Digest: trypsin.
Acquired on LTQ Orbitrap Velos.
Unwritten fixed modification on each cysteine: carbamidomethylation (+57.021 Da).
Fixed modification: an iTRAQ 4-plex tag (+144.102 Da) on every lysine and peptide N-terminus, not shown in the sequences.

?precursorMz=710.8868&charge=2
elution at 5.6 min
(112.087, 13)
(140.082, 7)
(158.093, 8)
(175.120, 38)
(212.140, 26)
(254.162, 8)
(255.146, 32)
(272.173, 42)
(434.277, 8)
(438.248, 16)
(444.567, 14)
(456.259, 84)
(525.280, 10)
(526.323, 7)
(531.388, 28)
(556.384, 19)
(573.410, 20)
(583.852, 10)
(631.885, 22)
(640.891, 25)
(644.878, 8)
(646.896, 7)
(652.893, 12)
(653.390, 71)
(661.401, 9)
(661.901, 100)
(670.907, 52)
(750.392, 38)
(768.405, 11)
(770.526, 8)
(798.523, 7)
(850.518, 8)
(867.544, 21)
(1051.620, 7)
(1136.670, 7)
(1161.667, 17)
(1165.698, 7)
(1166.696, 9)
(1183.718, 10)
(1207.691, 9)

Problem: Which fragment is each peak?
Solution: y1 +R = 175.120, y2 +P = 272.173, y4 +PS = 456.259, b2 +KR = 573.410, b4 +PQ = 798.523, y1-NH3 = 158.093, y2-H2O = 254.162, y2-NH3 = 255.146, y4-H2O = 438.248, y5-H3PO4 = 525.280, y7-H3PO4 = 750.392, b2-NH3 = 556.384, b5-H3PO4 = 867.544, b5-H3PO4^2 = 434.277, b7-H3PO4 = 1051.620, b7-H3PO4^2 = 526.323, a4 = 770.526, parent-H3PO4^2 = 661.901, R-NH3 immonium = 112.087

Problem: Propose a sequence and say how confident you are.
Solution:
- KRPQS[Phospho]PSPR, probability 95%

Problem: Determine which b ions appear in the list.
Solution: b2 and b4.

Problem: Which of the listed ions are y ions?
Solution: y1, y2 and y4.

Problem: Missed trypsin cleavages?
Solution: The sequence shows 1: after K1.